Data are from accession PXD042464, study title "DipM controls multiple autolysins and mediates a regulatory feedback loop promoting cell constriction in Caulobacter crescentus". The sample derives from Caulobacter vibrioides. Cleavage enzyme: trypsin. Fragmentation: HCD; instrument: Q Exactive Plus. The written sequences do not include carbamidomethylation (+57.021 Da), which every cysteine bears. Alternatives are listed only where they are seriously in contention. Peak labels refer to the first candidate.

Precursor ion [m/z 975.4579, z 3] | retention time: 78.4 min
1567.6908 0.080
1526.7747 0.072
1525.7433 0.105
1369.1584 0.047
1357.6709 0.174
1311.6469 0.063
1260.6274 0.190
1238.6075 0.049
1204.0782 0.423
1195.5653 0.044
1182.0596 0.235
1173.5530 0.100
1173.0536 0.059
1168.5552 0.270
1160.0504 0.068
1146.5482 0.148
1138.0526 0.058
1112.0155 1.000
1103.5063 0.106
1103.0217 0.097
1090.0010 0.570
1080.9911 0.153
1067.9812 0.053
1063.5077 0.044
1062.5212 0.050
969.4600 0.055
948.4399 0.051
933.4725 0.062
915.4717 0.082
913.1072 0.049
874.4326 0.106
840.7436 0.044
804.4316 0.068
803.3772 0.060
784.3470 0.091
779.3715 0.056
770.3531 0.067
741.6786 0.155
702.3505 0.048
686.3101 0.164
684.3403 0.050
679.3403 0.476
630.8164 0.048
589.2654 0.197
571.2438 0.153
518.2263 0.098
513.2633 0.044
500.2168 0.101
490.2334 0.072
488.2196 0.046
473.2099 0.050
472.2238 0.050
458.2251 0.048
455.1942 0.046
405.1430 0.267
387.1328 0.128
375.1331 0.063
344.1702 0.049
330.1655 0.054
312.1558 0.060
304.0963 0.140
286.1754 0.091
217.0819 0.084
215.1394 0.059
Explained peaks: -
Match: not identified
Measured neutral mass: 2923.352 Da